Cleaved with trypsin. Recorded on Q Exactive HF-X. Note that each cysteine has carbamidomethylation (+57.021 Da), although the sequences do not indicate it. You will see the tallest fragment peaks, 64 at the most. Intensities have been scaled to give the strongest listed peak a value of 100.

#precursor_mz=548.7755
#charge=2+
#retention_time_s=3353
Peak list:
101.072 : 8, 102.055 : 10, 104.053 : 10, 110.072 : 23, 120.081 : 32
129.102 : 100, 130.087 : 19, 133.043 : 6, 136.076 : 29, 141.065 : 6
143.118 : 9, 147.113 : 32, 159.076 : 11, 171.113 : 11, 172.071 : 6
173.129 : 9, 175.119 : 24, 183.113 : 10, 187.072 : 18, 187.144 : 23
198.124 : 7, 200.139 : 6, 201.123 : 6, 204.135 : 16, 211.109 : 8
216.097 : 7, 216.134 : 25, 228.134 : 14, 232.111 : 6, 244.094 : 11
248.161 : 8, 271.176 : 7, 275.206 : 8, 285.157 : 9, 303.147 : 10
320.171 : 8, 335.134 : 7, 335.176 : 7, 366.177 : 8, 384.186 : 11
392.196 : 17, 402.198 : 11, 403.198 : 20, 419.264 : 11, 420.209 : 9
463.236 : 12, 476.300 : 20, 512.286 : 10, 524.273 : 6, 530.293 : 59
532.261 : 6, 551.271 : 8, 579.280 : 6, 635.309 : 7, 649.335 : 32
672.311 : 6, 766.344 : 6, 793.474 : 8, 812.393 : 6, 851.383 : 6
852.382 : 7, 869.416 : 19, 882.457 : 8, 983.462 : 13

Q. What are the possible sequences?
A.
* INGYVSAGMGK, 0.99

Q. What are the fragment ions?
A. 147.113 = y1; 204.135 = y2; 335.176 = y3; 392.196 = y4; 463.236 = y5; 649.335 = y7; 812.393 = y8; 869.416 = y9; 983.462 = y10; 228.134 = b2; 285.157 = b3; 129.102 = y1-H2O; 130.087 = y1-NH3; 532.261 = y6-H2O; 852.382 = y9-NH3; 211.109 = b2-NH3; 200.139 = a2; 216.097 = internal SAG; 335.134 = internal NGY; 104.053 = immonium M; 136.076 = immonium Y

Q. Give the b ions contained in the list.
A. b2 and b3.

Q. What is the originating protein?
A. Sulfatase N-terminal domain-containing protein (DPMN_080497, A0A9D3YST6, Dreissena polymorpha), residues 116 to 126 (shared; other genes: 1).